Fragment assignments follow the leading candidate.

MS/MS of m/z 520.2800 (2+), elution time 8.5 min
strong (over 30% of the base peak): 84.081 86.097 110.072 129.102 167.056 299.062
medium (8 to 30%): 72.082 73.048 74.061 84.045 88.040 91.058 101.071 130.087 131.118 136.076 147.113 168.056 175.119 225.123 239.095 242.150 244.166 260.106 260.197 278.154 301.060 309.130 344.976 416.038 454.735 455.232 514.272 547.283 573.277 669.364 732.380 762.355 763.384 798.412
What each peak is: 147.11 = y1 | 455.23 = y4 | 669.36 = y6 | 798.41 = y7 | 242.15 = b2 | 129.10 = y1-H2O | 130.09 = y1-NH3 | 454.74 = y8-H2O²⁺ | 225.12 = b2-NH3 | 309.13 = internal HNG | 74.06 = imm. T | 84.05 = imm. E-H2O | 84.08 = imm. K-NH3 | 86.10 = imm. L/I | 101.07 = imm. Q | 110.07 = imm. H
Candidate sequences: {"LQETIHNGK": 0.99}
Modifications: none
Molecular formula: C44H74N14O15
Precursor error: -0.3 ppm
Intensity explained: 46%
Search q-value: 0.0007
Residues the ladder does not order: L1-Q2, T4-I5, H6-G8

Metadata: Digestion protease: trypsin. Fragmentation was done with HCD.